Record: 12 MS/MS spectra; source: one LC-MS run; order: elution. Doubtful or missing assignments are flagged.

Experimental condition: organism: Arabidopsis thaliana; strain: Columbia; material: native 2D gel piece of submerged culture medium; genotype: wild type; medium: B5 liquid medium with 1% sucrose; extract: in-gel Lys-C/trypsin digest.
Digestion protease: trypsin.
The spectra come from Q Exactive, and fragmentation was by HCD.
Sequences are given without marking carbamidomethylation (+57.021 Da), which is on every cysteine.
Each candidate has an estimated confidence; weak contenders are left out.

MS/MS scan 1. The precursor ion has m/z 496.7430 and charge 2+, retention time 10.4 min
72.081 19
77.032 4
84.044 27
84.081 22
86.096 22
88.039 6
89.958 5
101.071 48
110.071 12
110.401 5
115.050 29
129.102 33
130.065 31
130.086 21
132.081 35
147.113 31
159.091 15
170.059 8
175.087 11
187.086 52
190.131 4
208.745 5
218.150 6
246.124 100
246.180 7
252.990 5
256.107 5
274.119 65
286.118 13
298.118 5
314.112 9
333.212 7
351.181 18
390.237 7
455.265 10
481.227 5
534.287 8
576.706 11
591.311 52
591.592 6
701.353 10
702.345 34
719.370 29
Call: SWQGGSGSVK
Reliability: secure, 99%
Theoretical neutral mass: 991.4723 Da; Share of listed intensity explained: 69%; Precursor neutral mass: 991.471 Da; Order taken from the database: S1-W2, G5-S6
Peak labels:
m/z 72.081: Imm-V
m/z 84.044: Imm-Q-NH3
m/z 84.081: Imm-K-NH3
m/z 101.071: Imm-Q
m/z 115.050: internal GG
m/z 129.102: y1-H2O
m/z 130.086: y1-NH3
m/z 147.113: y1
m/z 159.091: Imm-W
m/z 246.124: a2
m/z 246.180: y2
m/z 256.107: b2-H2O
m/z 274.119: b2
m/z 333.212: y3
m/z 351.181: y8-H2O 2+
m/z 390.237: y4
m/z 534.287: y6
m/z 591.311: y7
m/z 701.353: y8-H2O
m/z 702.345: y8-NH3
m/z 719.370: y8

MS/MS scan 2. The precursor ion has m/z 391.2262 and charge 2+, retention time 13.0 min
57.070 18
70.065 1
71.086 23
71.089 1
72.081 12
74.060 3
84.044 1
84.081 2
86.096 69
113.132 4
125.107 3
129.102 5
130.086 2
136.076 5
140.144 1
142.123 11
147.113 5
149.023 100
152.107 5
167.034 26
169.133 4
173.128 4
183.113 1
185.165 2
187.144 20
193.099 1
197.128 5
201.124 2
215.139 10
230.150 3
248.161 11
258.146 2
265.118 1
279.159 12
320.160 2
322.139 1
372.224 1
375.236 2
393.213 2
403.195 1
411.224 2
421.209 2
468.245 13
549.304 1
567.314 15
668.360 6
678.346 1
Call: LTVGYTK
Reliability: secure, 99%
Theoretical neutral mass: 780.4382 Da; Share of listed intensity explained: 48%; Precursor neutral mass: 780.438 Da; Order taken from the database: none
Peak labels:
m/z 72.081: Imm-V
m/z 74.060: Imm-T
m/z 84.081: Imm-K-NH3
m/z 86.096: Imm-L/I
m/z 129.102: y1-H2O
m/z 130.086: y1-NH3
m/z 136.076: Imm-Y
m/z 147.113: y1
m/z 173.128: internal TV-CO
m/z 183.113: internal TV-H2O
m/z 187.144: a2
m/z 197.128: b2-H2O
m/z 201.124: internal TV
m/z 215.139: b2
m/z 230.150: y2-H2O
m/z 248.161: y2
m/z 258.146: internal TVG
m/z 265.118: internal YT
m/z 320.160: internal VGY
m/z 322.139: internal GYT
m/z 393.213: y3-H2O
m/z 411.224: y3
m/z 421.209: internal TVGY
m/z 468.245: y4
m/z 549.304: y5-H2O
m/z 567.314: y5
m/z 668.360: y6

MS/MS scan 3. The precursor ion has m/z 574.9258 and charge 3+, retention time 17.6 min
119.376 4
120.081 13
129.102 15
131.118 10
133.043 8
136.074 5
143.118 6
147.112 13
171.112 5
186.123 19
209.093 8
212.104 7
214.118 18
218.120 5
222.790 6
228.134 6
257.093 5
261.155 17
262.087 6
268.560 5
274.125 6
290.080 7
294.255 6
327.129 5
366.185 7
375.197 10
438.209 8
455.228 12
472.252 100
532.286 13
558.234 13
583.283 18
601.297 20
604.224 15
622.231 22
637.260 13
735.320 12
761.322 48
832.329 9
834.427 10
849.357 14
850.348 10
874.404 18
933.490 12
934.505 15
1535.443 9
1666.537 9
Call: [+42.0106]-MEDKIQSDDFTSHK
Reliability: uncertain, 60%
Precursor neutral mass: 1721.756 Da
Peak labels:
m/z 120.081: Imm-F
m/z 129.102: y1-H2O
m/z 147.112: y1
m/z 455.228: y4-NH3
m/z 472.252: y4
m/z 849.357: y7
m/z 874.404: b7

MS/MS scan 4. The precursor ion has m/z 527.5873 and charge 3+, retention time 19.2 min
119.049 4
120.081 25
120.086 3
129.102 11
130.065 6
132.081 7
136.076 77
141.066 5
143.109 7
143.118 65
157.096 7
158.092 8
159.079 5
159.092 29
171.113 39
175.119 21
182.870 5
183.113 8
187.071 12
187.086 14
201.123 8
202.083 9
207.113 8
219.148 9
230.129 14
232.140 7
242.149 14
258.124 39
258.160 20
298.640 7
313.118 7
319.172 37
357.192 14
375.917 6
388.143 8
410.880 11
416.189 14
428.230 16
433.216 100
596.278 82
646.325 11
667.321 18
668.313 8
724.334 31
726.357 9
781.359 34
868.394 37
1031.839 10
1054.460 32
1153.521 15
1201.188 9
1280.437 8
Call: AVAWVGESGGAYNSGR
Reliability: secure, 99%
Theoretical neutral mass: 1579.7379 Da; Share of listed intensity explained: 78%; Precursor neutral mass: 1579.740 Da; Order taken from the database: A1-V2, G6-E7
Peak labels:
m/z 129.102: internal VG-CO
m/z 136.076: Imm-Y
m/z 143.118: a2
m/z 157.096: internal VG
m/z 158.092: y1-NH3
m/z 159.092: Imm-W
m/z 171.113: b2
m/z 175.119: y1
m/z 187.071: internal GE
m/z 202.083: internal NS
m/z 230.129: internal AW-CO
m/z 232.140: y2
m/z 242.149: b3
m/z 258.124: internal AW
m/z 298.640: y5 2+
m/z 319.172: y3
m/z 357.192: internal VAW
m/z 416.189: y4-NH3
m/z 428.230: b4
m/z 433.216: y4
m/z 596.278: y5
m/z 667.321: y6
m/z 724.334: y7
m/z 781.359: y8
m/z 868.394: y9
m/z 1054.460: y11
m/z 1153.521: y12

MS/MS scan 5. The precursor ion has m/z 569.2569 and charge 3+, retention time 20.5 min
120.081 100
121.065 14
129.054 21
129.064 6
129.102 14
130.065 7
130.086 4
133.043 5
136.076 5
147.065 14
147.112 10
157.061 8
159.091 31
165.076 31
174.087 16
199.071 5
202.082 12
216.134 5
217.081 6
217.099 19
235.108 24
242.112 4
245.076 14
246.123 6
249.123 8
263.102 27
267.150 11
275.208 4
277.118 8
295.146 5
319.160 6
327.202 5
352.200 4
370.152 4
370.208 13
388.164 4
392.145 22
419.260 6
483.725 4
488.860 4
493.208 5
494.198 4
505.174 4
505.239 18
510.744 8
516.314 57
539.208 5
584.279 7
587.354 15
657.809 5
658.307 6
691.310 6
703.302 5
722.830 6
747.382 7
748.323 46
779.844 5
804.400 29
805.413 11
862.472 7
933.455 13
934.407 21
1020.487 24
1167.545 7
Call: EFDIYM[+15.9949]SDITNVDK
Reliability: uncertain, 40%
Competing matches: FEDVASRFSDCSSAK - outside chance, 15%
Another sequence also explains some of the peaks.
Precursor neutral mass: 1704.749 Da
Peak labels (top candidate):
m/z 120.081: Imm-F
m/z 129.102: y1-H2O
m/z 130.086: y1-NH3
m/z 136.076: Imm-Y
m/z 147.112: y1
m/z 249.123: a2
m/z 277.118: b2
m/z 392.145: b3
m/z 505.239: b4
m/z 510.744: y9-H2O 2+
m/z 657.809: y11 2+
m/z 658.307: y11 2+ 13C
m/z 779.844: y13-H2O 2+
m/z 804.400: y7
m/z 1020.487: y9-H2O

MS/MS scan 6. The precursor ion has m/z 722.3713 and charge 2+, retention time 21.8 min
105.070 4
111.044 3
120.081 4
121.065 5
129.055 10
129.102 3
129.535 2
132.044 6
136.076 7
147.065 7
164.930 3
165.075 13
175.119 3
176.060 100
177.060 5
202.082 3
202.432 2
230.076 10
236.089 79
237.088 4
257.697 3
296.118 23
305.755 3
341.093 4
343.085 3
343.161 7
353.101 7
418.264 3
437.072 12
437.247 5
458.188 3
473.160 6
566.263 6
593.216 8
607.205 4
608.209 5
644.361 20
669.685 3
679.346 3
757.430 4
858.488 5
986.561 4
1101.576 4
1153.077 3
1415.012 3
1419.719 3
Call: NDLDQTIPEGLTK
Reliability: probable, 90%
Theoretical neutral mass: 1442.7253 Da; Share of listed intensity explained: 15%; Precursor neutral mass: 1442.728 Da; Order taken from the database: N1-D2, T6-I7, P8-E9, G10-K13
Peak labels:
m/z 129.102: y1-H2O
m/z 202.082: a2
m/z 230.076: b2
m/z 343.161: b3
m/z 418.264: y4
m/z 458.188: b4
m/z 644.361: y6
m/z 858.488: y8
m/z 986.561: y9
m/z 1101.576: y10

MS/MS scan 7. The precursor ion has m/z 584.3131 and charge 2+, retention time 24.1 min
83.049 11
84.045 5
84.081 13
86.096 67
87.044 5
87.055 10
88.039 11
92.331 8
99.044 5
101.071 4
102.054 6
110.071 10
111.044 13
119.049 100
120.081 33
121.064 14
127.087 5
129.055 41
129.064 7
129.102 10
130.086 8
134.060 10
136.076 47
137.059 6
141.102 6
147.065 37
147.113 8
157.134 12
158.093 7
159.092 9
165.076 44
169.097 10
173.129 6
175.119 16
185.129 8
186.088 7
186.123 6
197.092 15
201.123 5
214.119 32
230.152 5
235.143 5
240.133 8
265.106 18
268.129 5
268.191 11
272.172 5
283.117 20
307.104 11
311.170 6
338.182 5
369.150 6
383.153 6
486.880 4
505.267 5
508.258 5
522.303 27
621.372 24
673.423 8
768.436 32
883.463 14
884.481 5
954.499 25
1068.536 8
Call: VNADFVALYR
Reliability: secure, 99%
Theoretical neutral mass: 1166.6084 Da; Share of listed intensity explained: 42%; Precursor neutral mass: 1166.612 Da; Order taken from the database: A7-L8
Peak labels:
m/z 86.096: Imm-L/I
m/z 87.055: Imm-N
m/z 88.039: Imm-D
m/z 120.081: Imm-F
m/z 136.076: Imm-Y
m/z 158.093: y1-NH3
m/z 175.119: y1
m/z 186.123: a2
m/z 197.092: b2-NH3
m/z 214.119: b2
m/z 268.129: b3-NH3
m/z 338.182: y2
m/z 383.153: b4-NH3
m/z 505.267: y4-NH3
m/z 522.303: y4
m/z 621.372: y5
m/z 768.436: y6
m/z 883.463: y7
m/z 954.499: y8
m/z 1068.536: y9

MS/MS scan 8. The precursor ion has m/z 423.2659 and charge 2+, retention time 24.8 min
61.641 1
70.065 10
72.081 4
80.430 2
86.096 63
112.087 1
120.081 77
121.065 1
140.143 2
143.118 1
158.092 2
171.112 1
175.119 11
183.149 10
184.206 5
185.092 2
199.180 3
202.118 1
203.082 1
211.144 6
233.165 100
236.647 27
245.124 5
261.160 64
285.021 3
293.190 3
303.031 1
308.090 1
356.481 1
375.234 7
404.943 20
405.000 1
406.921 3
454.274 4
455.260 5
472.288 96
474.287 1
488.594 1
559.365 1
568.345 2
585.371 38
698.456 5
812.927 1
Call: FLLPISR
Reliability: secure, 99%
Theoretical neutral mass: 844.5171 Da; Share of listed intensity explained: 90%; Precursor neutral mass: 844.517 Da; Order taken from the database: I5-S6
Peak labels:
m/z 70.065: Imm-P
m/z 86.096: Imm-L/I
m/z 112.087: Imm-R-NH3
m/z 120.081: Imm-F
m/z 158.092: y1-NH3
m/z 175.119: y1
m/z 183.149: internal LP-CO
m/z 211.144: internal LP
m/z 233.165: a2
m/z 236.647: y4 2+
m/z 245.124: y2-NH3
m/z 261.160: b2
m/z 293.190: y5 2+
m/z 375.234: y3
m/z 454.274: y4-H2O
m/z 455.260: y4-NH3
m/z 472.288: y4
m/z 568.345: y5-NH3
m/z 585.371: y5
m/z 698.456: y6

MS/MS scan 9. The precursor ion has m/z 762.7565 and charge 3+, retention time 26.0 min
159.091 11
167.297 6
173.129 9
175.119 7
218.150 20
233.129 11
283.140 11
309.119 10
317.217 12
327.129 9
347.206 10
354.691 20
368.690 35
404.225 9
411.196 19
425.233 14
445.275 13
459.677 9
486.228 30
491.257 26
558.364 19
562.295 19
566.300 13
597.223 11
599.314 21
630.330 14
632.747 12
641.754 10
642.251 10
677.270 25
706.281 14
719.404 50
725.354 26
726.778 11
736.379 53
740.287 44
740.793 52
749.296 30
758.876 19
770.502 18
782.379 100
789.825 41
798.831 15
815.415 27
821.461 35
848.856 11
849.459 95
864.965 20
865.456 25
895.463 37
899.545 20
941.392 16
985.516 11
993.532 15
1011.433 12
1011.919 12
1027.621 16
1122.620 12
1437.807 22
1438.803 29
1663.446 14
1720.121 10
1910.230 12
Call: DRVDLHLPGQQQELVIQVAK
Reliability: secure, 99%
Theoretical neutral mass: 2285.2492 Da; Share of listed intensity explained: 46%; Precursor neutral mass: 2285.248 Da; Order taken from the database: D1-D4, P8-Q10, A19-K20
Peak labels:
m/z 218.150: y2
m/z 283.140: internal PGQ
m/z 317.217: y3
m/z 368.690: b6 2+
m/z 411.196: internal PGQQ
m/z 425.233: b7 2+
m/z 445.275: y4
m/z 486.228: b4
m/z 558.364: y5
m/z 566.300: b10 2+
m/z 599.314: b5
m/z 630.330: b11 2+
m/z 719.404: y13 2+
m/z 736.379: b6
m/z 758.876: b13 2+
m/z 770.502: y7
m/z 815.415: b14 2+
m/z 821.461: a7
m/z 849.459: b7
m/z 864.965: b15 2+
m/z 899.545: y8
m/z 985.516: b17 2+
m/z 1027.621: y9
m/z 1437.807: y13
m/z 1438.803: y13 13C
Probably co-isolated: DDDGHGTHTSSTAAGSVVEGASLLGYASGTAR/4 at m/z 762.60, with y1 175.119, y3 347.206, y4 404.225, y5 491.257, y6 562.295, y7 725.354, y8 782.379, y9 895.463

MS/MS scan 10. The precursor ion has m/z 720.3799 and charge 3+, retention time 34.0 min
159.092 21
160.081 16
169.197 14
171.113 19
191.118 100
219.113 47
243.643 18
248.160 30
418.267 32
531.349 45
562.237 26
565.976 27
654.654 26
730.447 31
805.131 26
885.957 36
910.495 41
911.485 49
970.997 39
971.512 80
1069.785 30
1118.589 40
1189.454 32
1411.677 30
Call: AFGLFRPDLTMTYDIGLTK
Reliability: probable, 90%
Theoretical neutral mass: 2158.1133 Da; Share of listed intensity explained: 50%; Precursor neutral mass: 2158.118 Da; Order taken from the database: A1-F2, G3-L4, F5-T10, T12-D14, G16-L17, T18-K19
Peak labels:
m/z 171.113: internal GL
m/z 191.118: a2
m/z 219.113: b2
m/z 248.160: y2
m/z 418.267: y4
m/z 531.349: y5
m/z 885.957: y15 2+
m/z 910.495: y8
m/z 970.997: y17 2+
m/z 1118.589: b10

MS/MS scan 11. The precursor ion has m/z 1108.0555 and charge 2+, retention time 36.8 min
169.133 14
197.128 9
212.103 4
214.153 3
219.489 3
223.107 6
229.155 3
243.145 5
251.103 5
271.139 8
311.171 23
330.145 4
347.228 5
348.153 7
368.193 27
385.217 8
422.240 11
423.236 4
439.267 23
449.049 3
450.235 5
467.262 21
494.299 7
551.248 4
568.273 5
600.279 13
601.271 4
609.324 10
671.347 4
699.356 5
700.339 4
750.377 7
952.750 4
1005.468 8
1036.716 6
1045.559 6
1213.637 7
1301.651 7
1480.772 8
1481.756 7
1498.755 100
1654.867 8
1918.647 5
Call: SYPVNGVPTSGWFTIDFSLK
Reliability: probable, 90%
Theoretical neutral mass: 2214.0997 Da; Share of listed intensity explained: 70%; Precursor neutral mass: 2214.096 Da; Order taken from the database: S1-Y2, V4-N5, G6-V7, P8-S10, G11-I15, S18-K20
Peak labels:
m/z 169.133: internal PV-CO
m/z 197.128: internal PV
m/z 223.107: a2
m/z 251.103: b2
m/z 271.139: internal VNG
m/z 311.171: internal PVN
m/z 330.145: b3-H2O
m/z 347.228: y3
m/z 348.153: b3
m/z 368.193: internal PVNG
m/z 467.262: internal PVNGV
m/z 494.299: y4
m/z 600.279: b6-H2O
m/z 601.271: b6-NH3
m/z 609.324: y5
m/z 699.356: b7-H2O
m/z 700.339: b7-NH3
m/z 1213.637: y10
m/z 1480.772: y13-H2O
m/z 1481.756: y13-NH3
m/z 1498.755: y13
m/z 1654.867: y15

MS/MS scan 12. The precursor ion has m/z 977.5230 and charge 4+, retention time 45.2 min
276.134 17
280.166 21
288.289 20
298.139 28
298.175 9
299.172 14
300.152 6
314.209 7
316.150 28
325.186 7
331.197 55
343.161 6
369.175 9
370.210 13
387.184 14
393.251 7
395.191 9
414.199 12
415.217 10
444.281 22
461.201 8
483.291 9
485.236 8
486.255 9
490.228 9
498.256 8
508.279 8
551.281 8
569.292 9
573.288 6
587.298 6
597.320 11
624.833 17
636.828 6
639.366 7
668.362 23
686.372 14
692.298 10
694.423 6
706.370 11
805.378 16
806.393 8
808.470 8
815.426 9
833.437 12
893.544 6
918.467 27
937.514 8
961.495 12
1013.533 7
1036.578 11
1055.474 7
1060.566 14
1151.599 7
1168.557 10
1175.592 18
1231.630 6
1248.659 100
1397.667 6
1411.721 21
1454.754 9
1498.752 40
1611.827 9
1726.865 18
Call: VSEVASLFQVDPISILLANAIDISYPDVENHILPSK
Reliability: secure, 99%
Theoretical neutral mass: 3906.0666 Da; Share of listed intensity explained: 72%; Source protein: LysM domain-containing GPI-anchored protein 1 (LYM1, Q93ZH0); Precursor neutral mass: 3906.063 Da; Order taken from the database: V1-E3, P12-I21, H31-I32, P34-K36
Peak labels:
m/z 276.134: internal FQ
m/z 280.166: internal PIS-H2O
m/z 298.139: b3-H2O
m/z 298.175: internal PIS
m/z 299.172: internal LAN
m/z 314.209: internal ISI
m/z 316.150: b3
m/z 331.197: y3
m/z 343.161: internal QVD
m/z 370.210: internal LANA
m/z 414.199: internal NAID
m/z 415.217: b4
m/z 444.281: y4
m/z 486.255: b5
m/z 490.228: internal FQVD
m/z 573.288: b6
m/z 624.833: y11 2+
m/z 668.362: b7-H2O
m/z 686.372: b7
m/z 692.298: internal PDVENH
m/z 694.423: y6
m/z 706.370: y12 2+
m/z 808.470: y7
m/z 815.426: b8-H2O
m/z 833.437: b8
m/z 937.514: y8
m/z 961.495: b9
m/z 1036.578: y9
m/z 1060.566: b10
m/z 1151.599: y10
m/z 1175.592: b11
m/z 1231.630: y11-NH3
m/z 1248.659: y11
m/z 1411.721: y12
m/z 1454.754: b14-H2O
m/z 1498.752: y13
m/z 1611.827: y14
m/z 1726.865: y15